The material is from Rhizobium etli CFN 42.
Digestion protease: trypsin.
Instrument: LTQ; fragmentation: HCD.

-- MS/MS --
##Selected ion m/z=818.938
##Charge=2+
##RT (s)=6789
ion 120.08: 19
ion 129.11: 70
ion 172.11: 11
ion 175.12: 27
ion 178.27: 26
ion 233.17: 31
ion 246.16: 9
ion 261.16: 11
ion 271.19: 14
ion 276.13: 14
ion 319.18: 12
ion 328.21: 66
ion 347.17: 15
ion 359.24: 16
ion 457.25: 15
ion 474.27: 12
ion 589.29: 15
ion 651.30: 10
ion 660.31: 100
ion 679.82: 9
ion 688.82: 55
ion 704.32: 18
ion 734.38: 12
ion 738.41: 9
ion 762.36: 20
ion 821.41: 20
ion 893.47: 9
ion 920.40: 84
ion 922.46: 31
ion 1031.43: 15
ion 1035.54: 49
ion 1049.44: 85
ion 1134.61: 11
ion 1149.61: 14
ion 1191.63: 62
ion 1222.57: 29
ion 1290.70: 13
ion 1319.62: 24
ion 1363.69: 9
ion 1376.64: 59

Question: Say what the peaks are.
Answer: 175.12 -> y1; 734.38 -> y8; 821.41 -> y9; 922.46 -> y10; 1035.54 -> y11; 1134.61 -> y12; 1191.63 -> y13; 1290.70 -> y14; 276.13 -> b3; 347.17 -> b4; 319.18 -> a4; 120.08 -> immonium F

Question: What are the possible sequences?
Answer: FAGAVGVLTSGSSGAVTR
P(correct): 0.99
Other possibilities: n/a

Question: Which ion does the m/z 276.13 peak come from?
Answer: The peak at m/z 276.13 is the ion b3, which here means the first 3 residues (FAG), charge 1+.